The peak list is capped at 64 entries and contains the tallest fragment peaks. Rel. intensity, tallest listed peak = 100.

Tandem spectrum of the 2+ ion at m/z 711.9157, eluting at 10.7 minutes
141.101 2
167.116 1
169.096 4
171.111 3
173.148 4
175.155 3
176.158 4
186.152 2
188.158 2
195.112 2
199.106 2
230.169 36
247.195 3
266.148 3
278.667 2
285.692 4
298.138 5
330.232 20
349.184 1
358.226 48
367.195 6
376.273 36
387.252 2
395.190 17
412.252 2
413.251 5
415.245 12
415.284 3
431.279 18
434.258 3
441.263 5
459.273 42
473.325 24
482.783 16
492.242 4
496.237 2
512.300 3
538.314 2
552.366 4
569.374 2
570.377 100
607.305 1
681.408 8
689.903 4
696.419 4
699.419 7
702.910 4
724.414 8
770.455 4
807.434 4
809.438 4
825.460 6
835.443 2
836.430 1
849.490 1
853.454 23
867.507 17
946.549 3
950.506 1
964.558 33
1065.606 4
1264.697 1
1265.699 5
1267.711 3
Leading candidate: [+229.1629]-QTPPAEPPK[+229.1629] (confident, 99%)
Formula: C59[13C]8H109N13[15N]2O18; Monoisotopic mass: 1421.8284 Da; Matched intensity: 87%; Bonds covered: 8 of 8; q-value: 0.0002; Measured neutral mass: 1421.817 Da; Residues the ladder does not order: none
Identified fragments: 570.377 [y(3)] | 358.226 [b(1)] | 459.273 [b(2)] | 376.273 [y(1)] | 230.169 [intact tag] | 964.558 [y(7)] | 473.325 [y(2)] | 853.454 [b(6)] | 330.232 [a(1)] | 431.279 [a(2)] | 395.190 [int PPAE] | 867.507 [y(6)] | 482.783 [y(7)(2+)] | 724.414 [b(5)] | 681.408 [y(4)-H2O] | 699.419 [y(4)] | 825.460 [a(6)] | 367.195 [int TPPA] | 441.263 [b(2)-H2O] | 298.138 [int PAE] | 1065.606 [y(8)] | 702.910 [precursor-H2O(2+)] | 770.455 [y(5)] | 552.366 [y(3)-H2O] | 696.419 [a(5)] | 492.242 [int PPAEP] | 169.096 [int PA] | 266.148 [int PPA] | 171.111 [int TP-CO] | 946.549 [y(7)-H2O] | 434.258 [y(6)(2+)] | 195.112 [int PP] | 538.314 [b(3)-H2O] | 199.106 [int TP] | 835.443 [b(6)-H2O] | 141.101 [int PA-CO] | 167.116 [int PP-CO] | 836.430 [b(6)-NH3] | 849.490 [y(6)-H2O] | 950.506 [b(7)]

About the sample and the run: Protein digestion was performed with trypsin. MS2 fragmentation method: HCD.